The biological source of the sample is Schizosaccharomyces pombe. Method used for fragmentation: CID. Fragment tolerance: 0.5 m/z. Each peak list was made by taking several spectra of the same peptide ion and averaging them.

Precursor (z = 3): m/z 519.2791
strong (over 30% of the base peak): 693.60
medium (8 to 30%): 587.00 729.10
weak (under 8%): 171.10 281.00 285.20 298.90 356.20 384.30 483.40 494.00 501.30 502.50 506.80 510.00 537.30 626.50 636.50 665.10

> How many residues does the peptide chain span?
The peptide is 15 residues long.

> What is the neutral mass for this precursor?
Subtract 1.00728 from the m/z and multiply the result by 3: 1554.815 Da.

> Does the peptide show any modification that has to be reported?
Modifications to report: none.

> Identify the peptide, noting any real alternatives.
VAGGVVSNFVHDNLK
Reliability: secure, 99%
Competing matches: none close

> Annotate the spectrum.
b2	171.10
b4	285.20
b5	384.30
b6	483.40
y9^2+	537.30
y10^2+	587.00
y11^2+	636.50
y12^2+	665.10
y13^2+	693.60
y14^2+	729.10